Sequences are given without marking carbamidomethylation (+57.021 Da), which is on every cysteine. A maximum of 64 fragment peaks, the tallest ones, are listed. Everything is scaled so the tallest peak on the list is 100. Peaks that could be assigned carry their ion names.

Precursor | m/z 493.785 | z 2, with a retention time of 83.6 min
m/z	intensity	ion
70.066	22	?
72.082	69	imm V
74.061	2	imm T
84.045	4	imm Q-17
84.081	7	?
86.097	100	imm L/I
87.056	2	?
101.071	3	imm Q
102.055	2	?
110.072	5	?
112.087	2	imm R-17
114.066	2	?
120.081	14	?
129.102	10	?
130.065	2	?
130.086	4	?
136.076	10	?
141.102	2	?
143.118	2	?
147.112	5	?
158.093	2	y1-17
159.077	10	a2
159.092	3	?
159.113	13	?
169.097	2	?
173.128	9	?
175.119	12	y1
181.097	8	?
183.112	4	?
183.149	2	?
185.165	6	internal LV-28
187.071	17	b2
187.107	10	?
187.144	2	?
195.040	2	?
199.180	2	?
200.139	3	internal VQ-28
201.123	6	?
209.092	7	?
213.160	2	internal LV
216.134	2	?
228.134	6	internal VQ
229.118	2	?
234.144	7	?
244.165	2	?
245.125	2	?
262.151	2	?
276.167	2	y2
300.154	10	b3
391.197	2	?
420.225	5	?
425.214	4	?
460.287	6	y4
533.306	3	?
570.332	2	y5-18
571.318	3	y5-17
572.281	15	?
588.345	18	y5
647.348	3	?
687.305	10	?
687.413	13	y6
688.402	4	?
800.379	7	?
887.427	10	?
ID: DALVQALTR
Conf.: 99%
Molecular formula: C42H75N13O14
Theoretical neutral mass: 985.5556 Da
Explained intensity: 55%
Backbone bonds with an ion: 6 of 8
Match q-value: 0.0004
Neutral mass: 985.555 Da
Residues the ladder does not order: D1-A2, A6-L7
Probably mixed in: VSLDFYSR, charge 2, m/z 493.75; its peaks: b2 187.107, y2 262.151, y3 425.214, y4 572.281, y5 687.305, y7 887.427

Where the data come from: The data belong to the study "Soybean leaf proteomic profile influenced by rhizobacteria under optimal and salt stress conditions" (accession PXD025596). This sample is of Glycine max origin. Sample conditions: material: leaf; setting: growth chamber, vermiculite; time: 28 days after planting. Proteins were proteolysed with trypsin. Mass spectrometer: Q Exactive HF.